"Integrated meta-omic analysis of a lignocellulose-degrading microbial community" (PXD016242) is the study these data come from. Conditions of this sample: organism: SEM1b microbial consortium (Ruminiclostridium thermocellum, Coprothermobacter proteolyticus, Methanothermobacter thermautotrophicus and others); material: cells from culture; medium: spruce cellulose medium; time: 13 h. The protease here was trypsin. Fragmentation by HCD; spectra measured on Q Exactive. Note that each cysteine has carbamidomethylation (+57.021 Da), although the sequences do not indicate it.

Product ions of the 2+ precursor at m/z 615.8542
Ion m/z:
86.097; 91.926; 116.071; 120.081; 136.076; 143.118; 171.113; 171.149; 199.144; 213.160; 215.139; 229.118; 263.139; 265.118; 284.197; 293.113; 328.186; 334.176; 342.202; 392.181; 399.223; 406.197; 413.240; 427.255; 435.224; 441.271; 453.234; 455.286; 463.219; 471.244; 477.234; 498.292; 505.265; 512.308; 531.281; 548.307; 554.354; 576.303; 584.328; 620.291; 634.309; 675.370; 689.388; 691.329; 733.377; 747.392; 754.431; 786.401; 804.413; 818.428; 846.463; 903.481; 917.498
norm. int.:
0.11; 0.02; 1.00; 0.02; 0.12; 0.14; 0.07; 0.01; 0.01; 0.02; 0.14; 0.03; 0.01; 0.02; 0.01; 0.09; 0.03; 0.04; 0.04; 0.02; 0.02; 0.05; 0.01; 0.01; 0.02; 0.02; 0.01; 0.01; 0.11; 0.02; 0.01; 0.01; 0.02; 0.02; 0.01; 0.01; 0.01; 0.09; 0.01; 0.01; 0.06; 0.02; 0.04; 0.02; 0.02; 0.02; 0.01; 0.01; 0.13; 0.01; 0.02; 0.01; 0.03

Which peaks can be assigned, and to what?
| m/z | ion |
|---|---|
| 116.07 | y1+ |
| 215.14 | y2+ |
| 143.12 | a2+ |
| 804.41 | b7+ |
| 136.08 | immonium Y |
| 463.22 | b4+ |
| 86.10 | immonium L/I |
| 293.11 | YE internal |
| 576.30 | b5+ |
| 171.11 | b2+ |
| 406.20 | YEI internal |
| 342.20 | ILD internal |
| 689.39 | b6+ |
| 334.18 | b3+ |
| 917.50 | b8+ |
| 229.12 | LD internal |
| 328.19 | DIV internal |
| 392.18 | VYE internal |
| 435.22 | a4+ |
| 471.24 | EILD internal |
| 505.27 | VYEI internal |
| 441.27 | LDIV internal |
| 213.16 | IV internal |
| 265.12 | YE-CO internal |
| 548.31 | a5+ |
| 786.40 | b7-H2O+ |
| 427.26 | DIVV internal |
| 171.15 | VV-CO internal |
| 263.14 | VY internal |
| 199.14 | VV internal |
| 455.29 | ILDI internal |

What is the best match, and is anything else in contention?
AVYEILDIVVP
Confidence: 99%
Next best: n/a

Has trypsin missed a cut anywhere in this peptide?
It has none.

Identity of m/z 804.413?
Identity of m/z 804.413: b7+ - the first 7 residues (AVYEILD), charge 1+.

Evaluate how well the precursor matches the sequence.
Theoretical m/z 615.8526; mass error +2.5 ppm.